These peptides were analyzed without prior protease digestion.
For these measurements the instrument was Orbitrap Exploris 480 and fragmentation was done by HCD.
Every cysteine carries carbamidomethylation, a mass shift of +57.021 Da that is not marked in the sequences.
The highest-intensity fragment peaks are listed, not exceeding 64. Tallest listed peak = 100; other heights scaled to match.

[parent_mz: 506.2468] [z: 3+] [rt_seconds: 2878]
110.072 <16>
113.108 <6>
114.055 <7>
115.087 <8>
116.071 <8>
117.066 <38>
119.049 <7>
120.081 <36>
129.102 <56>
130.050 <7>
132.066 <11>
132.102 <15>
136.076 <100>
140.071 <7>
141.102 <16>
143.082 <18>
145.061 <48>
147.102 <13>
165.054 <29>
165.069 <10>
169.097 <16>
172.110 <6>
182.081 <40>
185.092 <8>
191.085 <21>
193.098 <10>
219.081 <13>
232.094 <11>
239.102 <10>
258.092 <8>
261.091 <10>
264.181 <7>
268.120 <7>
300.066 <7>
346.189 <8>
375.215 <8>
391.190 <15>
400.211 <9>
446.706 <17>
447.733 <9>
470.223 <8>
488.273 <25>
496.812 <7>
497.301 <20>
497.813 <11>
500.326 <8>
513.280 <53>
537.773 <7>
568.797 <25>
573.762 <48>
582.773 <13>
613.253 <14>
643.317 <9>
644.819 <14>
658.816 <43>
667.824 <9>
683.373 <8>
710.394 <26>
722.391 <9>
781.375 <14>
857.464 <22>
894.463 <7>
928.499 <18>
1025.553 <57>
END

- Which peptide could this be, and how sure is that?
  SGSMEPAFHRGDLL 99%

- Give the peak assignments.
  imm H 110.072
a_2 117.066
imm F 120.081
y_1 132.102
b_2 145.061
b_3 232.094
y_9++ 513.280
y_10-H2O++ 568.797
y_11++ 643.317
y_6 710.394
y_7 857.464
y_8 928.499
y_9 1025.553

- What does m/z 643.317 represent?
  m/z 643.317 is assigned as y_11++, that is, the last 11 residues (MEPAFHRGDLL), charge 2+.

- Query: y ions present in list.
  y1, y6, y7, y8, y9 and y11.

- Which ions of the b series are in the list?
  b2 and b3.

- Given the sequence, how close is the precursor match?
  The m/z calculates to 506.2453, so the error is +3.0 ppm.